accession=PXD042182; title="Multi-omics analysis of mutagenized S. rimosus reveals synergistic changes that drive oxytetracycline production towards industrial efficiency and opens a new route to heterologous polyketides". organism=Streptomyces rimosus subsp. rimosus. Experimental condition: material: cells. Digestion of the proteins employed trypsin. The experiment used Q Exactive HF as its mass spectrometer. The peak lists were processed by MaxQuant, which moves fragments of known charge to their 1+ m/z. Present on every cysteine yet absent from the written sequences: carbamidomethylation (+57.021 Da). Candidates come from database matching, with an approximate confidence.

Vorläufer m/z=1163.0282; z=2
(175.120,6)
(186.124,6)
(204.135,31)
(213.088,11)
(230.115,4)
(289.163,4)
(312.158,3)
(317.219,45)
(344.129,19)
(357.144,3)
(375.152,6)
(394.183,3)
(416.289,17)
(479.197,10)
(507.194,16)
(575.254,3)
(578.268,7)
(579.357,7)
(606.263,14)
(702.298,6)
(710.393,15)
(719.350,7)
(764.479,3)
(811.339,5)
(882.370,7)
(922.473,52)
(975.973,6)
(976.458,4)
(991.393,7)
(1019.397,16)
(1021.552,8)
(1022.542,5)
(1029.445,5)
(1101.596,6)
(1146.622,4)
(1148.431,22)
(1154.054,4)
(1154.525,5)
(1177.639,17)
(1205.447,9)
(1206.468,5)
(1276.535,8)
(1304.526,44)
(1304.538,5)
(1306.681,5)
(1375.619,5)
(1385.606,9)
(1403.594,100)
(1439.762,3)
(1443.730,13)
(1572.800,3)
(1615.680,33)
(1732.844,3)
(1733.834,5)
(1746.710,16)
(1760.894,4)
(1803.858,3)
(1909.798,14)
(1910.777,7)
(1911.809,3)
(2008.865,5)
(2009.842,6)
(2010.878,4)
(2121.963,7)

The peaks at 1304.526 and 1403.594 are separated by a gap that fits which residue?
They sit 99.068 apart, and that matches valine (V) (residue mass 99.068).

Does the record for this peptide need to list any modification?
The answer is no.

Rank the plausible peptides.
{"TGTDFACEHEGVVPDMYVLGK": "near certain, 99%"}

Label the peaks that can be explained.
186.124: y2-18
204.135: y2
213.088: int. PD
312.158: int. VPD
317.219: y3
344.129: int. PDM
357.144: b4-18
375.152: b4
394.183: int. MYV
416.289: y4
507.194: int. PDMY
575.254: b6-18
579.357: y5
606.263: int. PDMYV
702.298: b13^2+
710.393: y6
719.350: int. PDMYVL
922.473: y8
975.973: y17^2+
991.393: a9
1019.397: b9
1021.552: y9
1148.431: b10
1154.525: precursor-17^2+
1177.639: y11
1205.447: b11
1276.535: a12
1304.526: b12
1306.681: y12
1385.606: b13-18
1403.594: b13
1443.730: y13
1572.800: y14
1615.680: b15
1732.844: y15
1733.834: y15 M+1
1746.710: b16
1803.858: y16
1909.798: b17
2008.865: b18
2121.963: b19

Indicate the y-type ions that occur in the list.
y2, y3, y4, y5, y6, y8, y9, y11, y12, y13, y14, y15, y16 and y17.